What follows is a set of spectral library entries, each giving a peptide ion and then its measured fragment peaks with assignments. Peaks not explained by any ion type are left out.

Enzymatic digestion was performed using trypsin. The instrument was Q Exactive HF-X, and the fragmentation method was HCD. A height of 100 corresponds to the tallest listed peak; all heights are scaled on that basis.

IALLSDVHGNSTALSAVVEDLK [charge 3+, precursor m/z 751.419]
129.104 : 14 y1-H2O, 147.115 : 19 y1,
157.136 : 59 a2, 185.131 : 100 b2,
260.200 : 20 y2, 298.216 : 49 b3,
504.272 : 17 y4, 603.344 : 27 y5,
702.412 : 35 y6, 770.911 : 16 y15^2+,
773.450 : 23 y7, 860.483 : 43 y8,
921.474 : 30 y18^2+, 973.566 : 15 y9,
978.021 : 25 y19^2+, 978.517 : 37 y19^2+ 13C,
1034.561 : 36 y20^2+, 1070.083 : 21 y21^2+,
1403.762 : 14 y14
Probability: 0.99

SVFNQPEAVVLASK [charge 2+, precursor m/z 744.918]
101.073 : 11 immonium Q, 120.083 : 58 immonium F,
129.104 : 6 y1-H2O, 147.115 : 7 y1,
159.115 : 34 a2, 187.110 : 33 b2,
234.126 : 4 int(FN-CO), 234.148 : 10 y2,
243.112 : 13 int(NQ), 262.122 : 31 int(FN),
298.143 : 7 int(PEA), 305.186 : 13 y3,
316.172 : 3 b3-H2O, 334.180 : 17 b3,
390.183 : 19 int(FNQ), 397.214 : 8 int(PEAV),
418.271 : 18 y4, 431.200 : 3 b4-NH3,
448.223 : 10 b4, 457.279 : 5 y9^2+,
496.287 : 7 int(PEAVV), 512.304 : 8 y10-H2O^2+,
517.342 : 14 y5, 559.260 : 8 b5-NH3,
576.285 : 12 b5, 609.370 : 8 int(PEAVVL),
616.409 : 5 y6, 687.451 : 7 y7,
816.501 : 5 y8, 895.540 : 3 y9-H2O,
913.547 : 100 y9, 1024.587 : 7 y10-NH3,
1041.607 : 7 y10, 1155.653 : 8 y11,
1302.726 : 3 y12, 1303.719 : 4 y12 13C
Probability: 0.99